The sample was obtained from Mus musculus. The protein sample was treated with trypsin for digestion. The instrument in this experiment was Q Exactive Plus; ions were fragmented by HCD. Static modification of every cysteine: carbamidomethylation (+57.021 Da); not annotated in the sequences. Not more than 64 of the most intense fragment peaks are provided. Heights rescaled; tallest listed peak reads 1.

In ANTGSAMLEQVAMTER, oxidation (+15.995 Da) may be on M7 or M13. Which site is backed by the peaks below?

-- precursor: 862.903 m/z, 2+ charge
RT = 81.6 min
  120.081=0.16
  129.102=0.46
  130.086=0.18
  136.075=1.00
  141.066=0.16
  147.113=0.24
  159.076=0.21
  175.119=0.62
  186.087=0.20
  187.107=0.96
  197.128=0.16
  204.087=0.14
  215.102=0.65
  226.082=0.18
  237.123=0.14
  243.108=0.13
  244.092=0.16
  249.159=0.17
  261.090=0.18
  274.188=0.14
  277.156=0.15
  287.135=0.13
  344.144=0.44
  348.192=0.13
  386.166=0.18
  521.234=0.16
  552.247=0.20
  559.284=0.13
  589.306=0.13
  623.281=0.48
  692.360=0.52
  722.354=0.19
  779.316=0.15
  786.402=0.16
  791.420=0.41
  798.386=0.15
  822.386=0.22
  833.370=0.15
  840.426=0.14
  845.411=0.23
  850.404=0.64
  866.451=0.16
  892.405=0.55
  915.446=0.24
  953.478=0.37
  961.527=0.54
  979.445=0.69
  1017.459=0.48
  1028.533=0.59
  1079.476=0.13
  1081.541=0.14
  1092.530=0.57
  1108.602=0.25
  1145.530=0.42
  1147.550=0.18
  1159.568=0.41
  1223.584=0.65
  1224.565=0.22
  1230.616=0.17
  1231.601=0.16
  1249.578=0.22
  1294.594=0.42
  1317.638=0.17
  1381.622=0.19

The peptide is ANTGSAMLEQVAM(ox)TER, with the modification on M13. y7 at 850.404, y8 at 979.445 and y9 at 1092.530: consistent with M13, not with M7.

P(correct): 0.99
Annotated peaks:
mz,ion
175.12,y1
552.25,y4
623.28,y5
722.35,y6
850.40,y7
979.45,y8
1092.53,y9
1223.58,y10
1294.59,y11
1381.62,y12
186.09,b2
287.14,b3
559.28,y5-CH4SO
833.37,y7-NH3
915.45,y8-CH4SO
1028.53,y9-CH4SO
1159.57,y10-CH4SO
1230.62,y11-CH4SO
1317.64,y12-CH4SO